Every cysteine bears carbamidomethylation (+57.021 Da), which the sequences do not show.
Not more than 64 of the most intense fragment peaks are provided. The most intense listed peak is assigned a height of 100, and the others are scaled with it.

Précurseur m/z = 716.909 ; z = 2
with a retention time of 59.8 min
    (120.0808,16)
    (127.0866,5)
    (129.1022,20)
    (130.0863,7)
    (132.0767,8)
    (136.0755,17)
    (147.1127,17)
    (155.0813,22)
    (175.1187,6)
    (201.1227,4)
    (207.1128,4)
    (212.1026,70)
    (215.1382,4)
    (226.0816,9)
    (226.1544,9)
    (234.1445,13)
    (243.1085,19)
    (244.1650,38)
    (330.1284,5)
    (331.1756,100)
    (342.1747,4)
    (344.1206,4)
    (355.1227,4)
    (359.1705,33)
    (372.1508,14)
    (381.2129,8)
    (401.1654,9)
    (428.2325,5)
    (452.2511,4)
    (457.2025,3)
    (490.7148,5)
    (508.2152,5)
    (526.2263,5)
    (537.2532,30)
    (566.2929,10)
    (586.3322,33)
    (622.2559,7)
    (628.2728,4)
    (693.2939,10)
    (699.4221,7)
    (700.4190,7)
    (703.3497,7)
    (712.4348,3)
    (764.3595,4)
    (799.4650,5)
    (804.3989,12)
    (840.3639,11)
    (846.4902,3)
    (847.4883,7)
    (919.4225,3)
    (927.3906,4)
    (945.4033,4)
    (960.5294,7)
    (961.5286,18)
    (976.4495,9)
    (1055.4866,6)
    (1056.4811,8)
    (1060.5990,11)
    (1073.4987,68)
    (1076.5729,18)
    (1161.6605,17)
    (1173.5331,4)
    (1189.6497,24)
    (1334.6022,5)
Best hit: LRDLTLSYNLPK
Chance of being right: 0.90
Alternative assignments: none found
Elemental formula: C65H109N17O19; Calculated monoisotopic mass: 1431.8086 Da; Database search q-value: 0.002; Protein match: Putative membrane protein (PBR_2390, D8DUB4)
Fragment matches: 129.1022 (y1-H2O) | 130.0863 (y1-NH3) | 136.0755 (immonium Y) | 147.1127 (y1) | 226.1544 (y2-H2O) | 244.1650 (y2) | 586.3322 (b10-H2O^2) | 712.4348 (b6) | 799.4650 (b7) | 1076.5729 (b9) | 1161.6605 (a10) | 1189.6497 (b10)

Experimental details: Species: Segatella baroniae B14. Conditions of this sample: strain: B14; material: cells; medium: M2-B. For digestion, trypsin was used. Which instrument and fragmentation? Q Exactive HF and HCD.